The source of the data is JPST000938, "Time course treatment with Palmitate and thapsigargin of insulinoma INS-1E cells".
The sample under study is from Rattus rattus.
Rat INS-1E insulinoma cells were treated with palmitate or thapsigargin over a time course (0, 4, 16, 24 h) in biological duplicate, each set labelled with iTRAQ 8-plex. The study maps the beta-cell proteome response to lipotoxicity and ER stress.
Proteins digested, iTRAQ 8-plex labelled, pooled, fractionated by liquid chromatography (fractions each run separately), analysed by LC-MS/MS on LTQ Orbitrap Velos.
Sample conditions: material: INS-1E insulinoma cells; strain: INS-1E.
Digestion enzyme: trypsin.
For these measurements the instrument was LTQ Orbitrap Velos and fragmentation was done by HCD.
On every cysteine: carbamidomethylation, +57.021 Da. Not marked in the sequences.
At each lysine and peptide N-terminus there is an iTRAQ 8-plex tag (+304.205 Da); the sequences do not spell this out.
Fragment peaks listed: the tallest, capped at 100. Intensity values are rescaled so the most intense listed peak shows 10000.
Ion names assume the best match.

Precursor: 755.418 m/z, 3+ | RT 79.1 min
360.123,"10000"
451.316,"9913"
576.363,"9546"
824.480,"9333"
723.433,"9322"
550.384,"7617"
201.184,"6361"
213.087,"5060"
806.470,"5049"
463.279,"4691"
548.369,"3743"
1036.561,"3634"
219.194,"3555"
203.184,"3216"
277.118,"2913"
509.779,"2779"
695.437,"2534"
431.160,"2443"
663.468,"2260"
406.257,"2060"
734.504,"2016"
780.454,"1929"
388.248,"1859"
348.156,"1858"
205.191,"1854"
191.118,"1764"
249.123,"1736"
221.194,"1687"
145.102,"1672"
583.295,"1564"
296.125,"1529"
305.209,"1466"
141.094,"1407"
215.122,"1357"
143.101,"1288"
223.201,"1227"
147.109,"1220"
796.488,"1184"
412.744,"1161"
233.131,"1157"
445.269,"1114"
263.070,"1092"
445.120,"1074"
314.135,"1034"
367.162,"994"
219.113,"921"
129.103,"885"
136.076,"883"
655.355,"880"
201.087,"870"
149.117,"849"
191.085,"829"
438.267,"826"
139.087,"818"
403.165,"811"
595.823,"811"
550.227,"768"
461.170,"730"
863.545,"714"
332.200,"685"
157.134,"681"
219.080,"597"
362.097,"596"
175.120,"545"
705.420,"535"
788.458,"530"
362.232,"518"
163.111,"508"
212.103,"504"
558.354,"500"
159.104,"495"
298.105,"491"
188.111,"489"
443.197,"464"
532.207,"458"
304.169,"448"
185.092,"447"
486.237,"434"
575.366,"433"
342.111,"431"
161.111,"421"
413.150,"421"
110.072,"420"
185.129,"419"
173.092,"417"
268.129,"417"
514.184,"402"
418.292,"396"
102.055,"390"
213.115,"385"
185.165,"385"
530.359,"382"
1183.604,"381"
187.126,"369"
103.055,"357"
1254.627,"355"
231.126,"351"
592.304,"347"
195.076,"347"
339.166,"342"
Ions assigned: {"y1": 451.32, "y2": 550.38, "y3": 663.47, "y4": 734.50, "y5": 863.55, "b1": 406.26, "b2": 463.28, "b3": 576.36, "b4": 723.43, "b5": 824.48, "b7": 1036.56, "b9": 1254.63, "b2-H2O": 445.27, "b3-H2O": 558.35, "b4-H2O": 705.42, "b5-H2O": 806.47, "a3": 548.37, "a4": 695.44, "a5": 796.49, "internal AI-CO": 157.13, "internal EA-CO": 173.09, "internal PD-CO": 185.09, "internal AI": 185.13, "internal M(ox)A-CO": 191.09, "internal AF-CO": 191.12, "internal EA": 201.09, "internal PD": 213.09, "internal M(ox)A": 219.08, "internal AF": 219.11, "internal FT": 249.12, "internal DM(ox)": 263.07, "internal FE": 277.12, "internal TPD-H2O": 296.13, "internal TPD": 314.14, "internal AFE": 348.16, "internal PDM(ox)": 360.12, "internal PDM(ox)A": 431.16, "internal TPDM(ox)": 461.17, "Imm-E": 102.06, "tag ion": 305.21}
Assignment: TGLFTPDM(ox)AFEAIVK 0.99
Modified residues: oxidation on M8
Molecular formula: C90[13C]14H166N22[15N]2O29S
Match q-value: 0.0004
Observed mass: 2263.232 Da
Residues whose order the peaks leave open: P6-D7, M8-A9